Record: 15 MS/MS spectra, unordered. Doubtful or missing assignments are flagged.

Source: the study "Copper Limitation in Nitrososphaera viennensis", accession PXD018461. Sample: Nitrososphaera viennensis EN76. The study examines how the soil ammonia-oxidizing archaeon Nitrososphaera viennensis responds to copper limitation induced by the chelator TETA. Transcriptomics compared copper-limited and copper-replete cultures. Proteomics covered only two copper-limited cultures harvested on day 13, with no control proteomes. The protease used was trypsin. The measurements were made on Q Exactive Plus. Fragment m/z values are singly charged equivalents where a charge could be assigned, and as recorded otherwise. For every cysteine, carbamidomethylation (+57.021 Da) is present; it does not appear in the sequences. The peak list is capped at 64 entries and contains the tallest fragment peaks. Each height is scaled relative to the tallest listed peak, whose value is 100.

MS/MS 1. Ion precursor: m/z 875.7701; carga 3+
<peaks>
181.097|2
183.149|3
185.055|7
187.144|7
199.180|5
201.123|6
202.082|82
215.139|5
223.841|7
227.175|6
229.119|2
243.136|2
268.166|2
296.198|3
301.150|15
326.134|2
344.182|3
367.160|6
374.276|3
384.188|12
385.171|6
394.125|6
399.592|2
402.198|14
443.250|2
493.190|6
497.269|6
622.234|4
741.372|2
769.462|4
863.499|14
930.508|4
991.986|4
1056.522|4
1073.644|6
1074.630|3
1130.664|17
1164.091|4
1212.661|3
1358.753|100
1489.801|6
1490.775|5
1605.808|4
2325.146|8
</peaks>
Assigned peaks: 185.055 (b(2)-NH3), 187.144 (internal TL-CO), 201.123 (internal VT), 202.082 (b(2)), 215.139 (internal TL), 229.119 (internal EV), 243.136 (internal LE), 268.166 (internal GPL), 301.150 (b(3)), 344.182 (internal TLE), 374.276 (y(3)), 384.188 (b(4)-H2O), 385.171 (b(4)-NH3), 394.125 (internal DYD), 402.198 (b(4)), 443.250 (internal VTLE), 493.190 (internal VDYD), 497.269 (b(5)-H2O), 863.499 (y(8)), 1073.644 (y(10)), 1130.664 (y(11)), 1358.753 (y(13)), 1489.801 (y(14)), 2325.146 (y(21))
Putative peptide: SNVTLEVDYDMPMGPLGGFLDKVK 90%
Molecular formula: C117H185N27O37S2
Explained intensity: 81%
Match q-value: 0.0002
Source protein: Putative polyketide cyclase/dehydrase (NVIE_027600, A0A060HUD3)

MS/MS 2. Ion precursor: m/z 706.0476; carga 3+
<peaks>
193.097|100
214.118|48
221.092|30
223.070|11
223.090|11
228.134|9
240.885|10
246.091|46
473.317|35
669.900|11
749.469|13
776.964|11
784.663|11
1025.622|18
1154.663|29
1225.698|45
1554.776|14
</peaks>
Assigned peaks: 193.097 (a(2)), 214.118 (internal NV), 221.092 (b(2)), 228.134 (internal NL), 246.091 (internal MN), 473.317 (y(4)), 669.900 (y(11)^2), 749.469 (y(6)), 1025.622 (y(8)), 1154.663 (y(9)), 1225.698 (y(10))
Putative peptide: GYMNVVNLAELYYILGRK 90%
Molecular formula: C98H154N24O26S
Explained intensity: 85%
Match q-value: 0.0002
Source protein: PilT protein domain protein (NVIE_009390, A0A060HER6)

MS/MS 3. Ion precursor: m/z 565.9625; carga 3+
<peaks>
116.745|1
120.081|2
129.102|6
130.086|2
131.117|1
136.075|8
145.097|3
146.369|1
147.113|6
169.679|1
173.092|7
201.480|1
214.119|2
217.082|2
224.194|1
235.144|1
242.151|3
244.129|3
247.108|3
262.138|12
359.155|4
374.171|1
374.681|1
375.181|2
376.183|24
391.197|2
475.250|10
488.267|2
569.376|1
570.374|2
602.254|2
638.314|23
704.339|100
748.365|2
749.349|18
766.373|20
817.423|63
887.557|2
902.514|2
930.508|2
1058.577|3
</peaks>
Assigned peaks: 129.102 (y(1)-H2O), 130.086 (y(1)-NH3), 136.075 (Imm-Y), 147.113 (y(1)), 214.119 (internal VN), 217.082 (internal TD), 242.151 (internal IQ), 244.129 (y(2)-H2O), 262.138 (y(2)), 359.155 (y(3)-NH3), 374.681 (y(6)-H2O^2), 375.181 (b(3)), 376.183 (y(3)), 391.197 (internal QYV), 475.250 (y(4)), 488.267 (b(4)), 638.314 (y(5)), 704.339 (b(6)), 748.365 (y(6)-H2O), 749.349 (y(6)-NH3), 766.373 (y(6)), 817.423 (b(7)), 902.514 (a(8)), 930.508 (b(8))
Putative peptide: RMSLTDLIQYVNDK 99%
Molecular formula: C73H122N20O24S
Explained intensity: 90%
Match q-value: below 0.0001
Source protein: Argininosuccinate synthase (argG, A0A060HL48)

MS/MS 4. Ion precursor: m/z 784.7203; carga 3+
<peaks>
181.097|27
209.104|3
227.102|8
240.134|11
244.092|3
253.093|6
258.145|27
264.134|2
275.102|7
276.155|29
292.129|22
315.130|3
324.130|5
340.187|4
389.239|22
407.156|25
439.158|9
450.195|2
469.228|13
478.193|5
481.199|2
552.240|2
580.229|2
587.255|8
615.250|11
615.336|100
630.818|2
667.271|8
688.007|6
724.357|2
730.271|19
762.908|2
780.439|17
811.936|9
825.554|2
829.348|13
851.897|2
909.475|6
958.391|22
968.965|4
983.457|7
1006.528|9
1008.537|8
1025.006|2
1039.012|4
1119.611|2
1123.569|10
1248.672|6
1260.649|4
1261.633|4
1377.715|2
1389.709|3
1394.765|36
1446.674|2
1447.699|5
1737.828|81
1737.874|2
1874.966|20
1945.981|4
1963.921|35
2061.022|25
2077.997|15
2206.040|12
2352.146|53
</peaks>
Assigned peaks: 209.104 (internal AH), 227.102 (internal EP), 244.092 (internal QD), 253.093 (internal HD), 258.145 (y(2)-H2O), 264.134 (a(2)), 275.102 (b(2)-NH3), 276.155 (y(2)), 292.129 (b(2)), 315.130 (internal QDA), 324.130 (internal DAH), 340.187 (internal PEI), 389.239 (y(3)), 407.156 (b(3)), 439.158 (internal DAHD), 450.195 (a(4)), 469.228 (internal PEIE), 478.193 (b(4)), 587.255 (a(5)), 615.250 (b(5)), 615.336 (y(5)), 730.271 (b(6)), 811.936 (y(14)^2), 829.348 (b(7)), 958.391 (b(8)), 1039.012 (b(18)^2), 1394.765 (y(12)), 1737.828 (b(15)), 1874.966 (y(16)), 1945.981 (y(17)), 1963.921 (b(17)), 2061.022 (y(18)), 2206.040 (b(19)), 2352.146 (prec)
Putative peptide: YQDAHDVEPALNRIDPEIEK 99%
Molecular formula: C102H158N28O36
Explained intensity: 79%
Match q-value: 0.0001
Source protein: Methylmalonyl-CoA mutase, large subunit (mut, A0A060HUM7)

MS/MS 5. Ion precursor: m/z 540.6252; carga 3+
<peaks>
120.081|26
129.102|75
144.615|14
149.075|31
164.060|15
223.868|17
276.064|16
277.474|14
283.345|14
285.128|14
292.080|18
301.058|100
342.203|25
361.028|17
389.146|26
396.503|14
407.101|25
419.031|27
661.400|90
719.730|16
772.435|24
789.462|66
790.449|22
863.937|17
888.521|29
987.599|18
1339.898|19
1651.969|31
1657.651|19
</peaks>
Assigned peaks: 129.102 (y(1)-H2O), 292.080 (b(2)), 342.203 (internal DLI), 407.101 (b(3)), 661.400 (y(6)), 772.435 (y(7)-NH3), 789.462 (y(7)), 888.521 (y(8)), 987.599 (y(9))
Putative peptide: MCDLIVVQGTVTRK 90%
Molecular formula: C68H122N20O21S2
Explained intensity: 44%
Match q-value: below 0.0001
Source protein: NADH-quinone oxidoreductase subunit B (nuoB, A0A060HIR2)

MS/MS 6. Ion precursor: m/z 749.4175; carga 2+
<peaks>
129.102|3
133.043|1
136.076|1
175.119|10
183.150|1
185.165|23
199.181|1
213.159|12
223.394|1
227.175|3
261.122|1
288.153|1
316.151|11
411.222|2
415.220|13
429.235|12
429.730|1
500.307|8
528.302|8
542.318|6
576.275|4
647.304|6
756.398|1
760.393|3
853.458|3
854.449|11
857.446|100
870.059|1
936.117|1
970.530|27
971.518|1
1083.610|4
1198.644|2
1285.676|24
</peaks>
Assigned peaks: 175.119 (y(1)), 185.165 (a(2)), 199.181 (internal IL-CO), 213.159 (b(2)), 227.175 (internal IL), 316.151 (internal SDI), 415.220 (b(4)), 429.235 (internal SDIL), 500.307 (a(5)), 528.302 (b(5)), 542.318 (y(10)^2), 576.275 (y(5)), 647.304 (y(6)), 760.393 (y(7)), 857.446 (y(8)), 970.530 (y(9)), 1083.610 (y(10)), 1198.644 (y(11)), 1285.676 (y(12))
Putative peptide: LVSDILPLAGQTDR 99%
Molecular formula: C65H112N18O22
Explained intensity: 89%
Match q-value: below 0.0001
Source protein: Methyltransferase type 11 (NVIE_003180, A0A060HFZ6)

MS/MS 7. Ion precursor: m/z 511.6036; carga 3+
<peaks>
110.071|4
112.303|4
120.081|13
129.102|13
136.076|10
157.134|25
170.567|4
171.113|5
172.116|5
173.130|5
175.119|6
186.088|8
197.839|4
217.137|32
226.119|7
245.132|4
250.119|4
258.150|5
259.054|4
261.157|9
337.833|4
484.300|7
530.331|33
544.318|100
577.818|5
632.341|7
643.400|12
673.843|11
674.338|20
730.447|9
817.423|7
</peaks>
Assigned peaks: 129.102 (y(1)-H2O), 217.137 (a(2)), 245.132 (b(2)), 261.157 (y(2)), 530.331 (y(5)), 730.447 (y(7))
Putative peptide: MITADEAASIGLVNK 90%
Molecular formula: C65H113N17O23S
Explained intensity: 26%
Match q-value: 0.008
Source protein: 3-hydroxybutyryl-CoA dehydratase (NVIE_008340, A0A060HPB6)

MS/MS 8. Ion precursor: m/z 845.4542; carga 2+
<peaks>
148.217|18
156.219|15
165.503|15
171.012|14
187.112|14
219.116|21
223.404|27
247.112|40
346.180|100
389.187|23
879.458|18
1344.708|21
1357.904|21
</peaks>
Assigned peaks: 219.116 (a(2)), 247.112 (b(2)), 346.180 (b(3)), 1344.708 (y(11))
Putative peptide: M[Oxidation]VVVTQEYPRPVQK 60%

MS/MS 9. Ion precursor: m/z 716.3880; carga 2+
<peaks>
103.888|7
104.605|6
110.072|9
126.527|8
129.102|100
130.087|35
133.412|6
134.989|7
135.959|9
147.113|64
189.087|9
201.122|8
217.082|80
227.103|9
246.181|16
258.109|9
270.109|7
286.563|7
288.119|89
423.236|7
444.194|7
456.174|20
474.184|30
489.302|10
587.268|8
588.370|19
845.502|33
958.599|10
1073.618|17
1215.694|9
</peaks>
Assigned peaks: 129.102 (y(1)-H2O), 130.087 (y(1)-NH3), 147.113 (y(1)), 189.087 (a(2)), 201.122 (internal VT), 217.082 (b(2)), 246.181 (y(2)), 258.109 (internal DAA), 270.109 (b(3)-H2O), 288.119 (b(3)), 456.174 (b(5)-H2O), 474.184 (b(5)), 489.302 (y(5)), 587.268 (b(6)), 588.370 (y(6)), 845.502 (y(8)), 958.599 (y(9)), 1073.618 (y(10)), 1215.694 (y(12))
Putative peptide: TDAADIEKVTAAVK 99%
Molecular formula: C61H106N16O23
Explained intensity: 87%
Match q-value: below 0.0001
Source protein: DUF541 domain-containing protein (NVIE_006880, A0A060HH59)

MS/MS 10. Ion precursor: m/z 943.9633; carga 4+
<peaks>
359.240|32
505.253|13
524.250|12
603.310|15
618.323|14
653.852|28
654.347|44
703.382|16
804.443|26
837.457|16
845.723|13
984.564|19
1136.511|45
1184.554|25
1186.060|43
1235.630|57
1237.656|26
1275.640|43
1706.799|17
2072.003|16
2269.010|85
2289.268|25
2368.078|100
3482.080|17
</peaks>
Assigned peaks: 359.240 (y(3)), 505.253 (b(5)-H2O), 603.310 (y(5)), 618.323 (b(12)^2), 653.852 (b(13)^2), 703.382 (b(14)^2), 804.443 (b(8)), 1184.554 (y(21)^2), 1235.630 (b(12)), 1275.640 (y(11)), 2269.010 (y(20)), 2368.078 (y(21))
Putative peptide: GHAKEPIAFGLNAVVGDFMLDDAEGQMDKLEDAIR 60%

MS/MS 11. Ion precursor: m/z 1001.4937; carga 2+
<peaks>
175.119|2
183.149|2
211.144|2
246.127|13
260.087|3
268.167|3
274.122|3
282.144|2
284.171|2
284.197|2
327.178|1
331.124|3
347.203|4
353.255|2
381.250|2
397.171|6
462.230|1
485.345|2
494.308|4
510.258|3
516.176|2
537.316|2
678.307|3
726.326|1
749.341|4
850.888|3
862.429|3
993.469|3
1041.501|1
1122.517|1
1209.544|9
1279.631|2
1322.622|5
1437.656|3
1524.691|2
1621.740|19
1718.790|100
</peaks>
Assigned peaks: 175.119 (y(1)), 183.149 (internal LP-CO), 211.144 (internal LP), 268.167 (internal GLP), 282.144 (internal PPS), 284.197 (b(3)), 347.203 (y(3)), 353.255 (a(4)), 381.250 (b(4)), 397.171 (internal PPSD), 462.230 (y(4)), 510.258 (internal PPSDI), 678.307 (y(6)), 749.341 (y(7)), 850.888 (y(16)-H2O^2), 862.429 (y(8)), 993.469 (y(9)), 1122.517 (y(10)), 1209.544 (y(11)), 1322.622 (y(12)), 1437.656 (y(13)), 1524.691 (y(14)), 1621.740 (y(15)), 1718.790 (y(16))
Putative peptide: LGLPPSDISEMLASEDATR 99%
Molecular formula: C84H140N22O32S
Explained intensity: 83%
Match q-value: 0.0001
Source protein: Putative anaerobic ribonucleoside-triphosphate reductase (NVIE_020280, A0A060HM85)

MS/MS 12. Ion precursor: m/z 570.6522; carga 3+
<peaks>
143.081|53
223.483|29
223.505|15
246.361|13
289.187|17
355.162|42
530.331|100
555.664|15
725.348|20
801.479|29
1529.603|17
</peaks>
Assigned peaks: 143.081 (b(2)), 289.187 (y(3)), 355.162 (internal PEQ), 530.331 (y(6)), 725.348 (b(7)), 801.479 (y(9))
Putative peptide: AAEPEQVLASAIGALAAK 90%
Molecular formula: C75H128N20O25
Explained intensity: 74%
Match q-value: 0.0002
Source protein: Coenzyme A biosynthesis bifunctional protein CoaBC (coaBC, A0A060HIT2)

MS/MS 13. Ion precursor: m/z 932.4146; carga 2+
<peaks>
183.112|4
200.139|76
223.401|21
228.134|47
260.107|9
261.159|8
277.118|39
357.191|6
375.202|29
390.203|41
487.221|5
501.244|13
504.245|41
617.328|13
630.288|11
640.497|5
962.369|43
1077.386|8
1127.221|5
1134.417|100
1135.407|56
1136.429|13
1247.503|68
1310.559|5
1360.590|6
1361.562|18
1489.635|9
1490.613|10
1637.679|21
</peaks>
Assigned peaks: 200.139 (a(2)), 228.134 (b(2)), 261.159 (internal LF), 277.118 (internal FE), 357.191 (b(3)-H2O), 375.202 (b(3)), 390.203 (internal LFE), 487.221 (b(4)-NH3), 501.244 (y(3)), 504.245 (b(4)), 617.328 (b(5)), 630.288 (y(4)), 962.369 (y(7)), 1077.386 (y(8)), 1134.417 (y(9)), 1247.503 (y(10)), 1360.590 (y(11)), 1489.635 (y(12))
Putative peptide: NLFELIGDCGDEYRY 99%
Molecular formula: C82H118N20O28S
Explained intensity: 77%
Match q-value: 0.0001
Source protein: Oxidoreductase, aldo/keto reductase family (NVIE_028260, A0A060HPN4)

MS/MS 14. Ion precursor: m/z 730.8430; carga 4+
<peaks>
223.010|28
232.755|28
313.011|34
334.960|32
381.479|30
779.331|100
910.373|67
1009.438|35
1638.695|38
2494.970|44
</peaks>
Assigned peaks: 779.331 (b(7)), 910.373 (b(8)), 1009.438 (b(9))
Putative peptide: SFDRTGDMVQFFEEYLGAKYPYEK 60%

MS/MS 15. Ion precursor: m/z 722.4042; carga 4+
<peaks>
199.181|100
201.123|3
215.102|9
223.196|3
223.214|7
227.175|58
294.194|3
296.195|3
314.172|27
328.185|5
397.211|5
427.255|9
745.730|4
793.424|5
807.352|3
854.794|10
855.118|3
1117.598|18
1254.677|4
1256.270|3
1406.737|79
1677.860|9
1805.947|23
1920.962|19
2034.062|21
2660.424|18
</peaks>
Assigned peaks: 199.181 (a(2)), 201.123 (internal IS), 215.102 (internal VD), 227.175 (b(2)), 314.172 (internal VDV), 328.185 (internal IVD), 397.211 (y(7)^2), 427.255 (internal IVDV), 793.424 (y(7)), 1117.598 (y(21)^2), 1406.737 (y(13)), 1677.860 (y(16)), 1805.947 (y(17)), 1920.962 (y(18)), 2034.062 (y(19)), 2660.424 (y(25))
Putative peptide: IIVDVISILDKGVDTRGEAVGVYGIER 90%
Molecular formula: C128H216N34O41
Explained intensity: 90%
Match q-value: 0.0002
Source protein: Uncharacterized protein (NVIE_004270, A0A060HN22)